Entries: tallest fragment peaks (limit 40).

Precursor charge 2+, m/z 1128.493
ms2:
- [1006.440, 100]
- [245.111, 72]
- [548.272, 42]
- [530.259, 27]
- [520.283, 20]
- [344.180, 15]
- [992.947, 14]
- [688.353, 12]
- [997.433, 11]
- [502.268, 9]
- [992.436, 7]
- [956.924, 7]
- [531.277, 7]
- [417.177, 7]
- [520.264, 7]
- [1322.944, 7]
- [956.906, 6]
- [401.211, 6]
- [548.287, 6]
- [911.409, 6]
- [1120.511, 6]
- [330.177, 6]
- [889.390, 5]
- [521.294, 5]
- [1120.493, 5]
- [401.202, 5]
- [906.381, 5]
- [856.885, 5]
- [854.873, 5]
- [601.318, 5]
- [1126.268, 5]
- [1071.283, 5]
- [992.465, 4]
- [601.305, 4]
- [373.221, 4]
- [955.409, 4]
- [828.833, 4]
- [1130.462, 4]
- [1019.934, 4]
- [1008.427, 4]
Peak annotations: 245.111 [y2], 344.180 [y3], 601.318 [y5], 688.353 [y6], 854.873 [y15^2], 911.409 [y16^2], 548.272 [b5], 956.906 [b17^2], 1006.440 [b18^2], 417.177 [b4-H2O], 530.259 [b5-H2O], 997.433 [b18-H2O^2], 401.202 [int(AESL)]
Best hit: FAESLPSDEEGENYSKEVPE (0.90)
Modified residues: none | Elemental formula: C97H142N22O40 | Theoretical neutral mass: 2254.9754 Da | Intensity explained: 65% | Bond coverage: 6 of 19 | Protein: Proenkephalin-A (Penk, P22005) | Residues: 238-257 | Protein's organism: Mus musculus | Neutral mass: 2254.971 Da | Order not shown by the fragments: F1-S4, P6-Y14, K16-E17, P19-E20

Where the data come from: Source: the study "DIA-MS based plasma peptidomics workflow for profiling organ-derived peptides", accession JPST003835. The biological material was derived from Mus musculus. Protease digestion: not performed. Instrument used: timsTOF HT.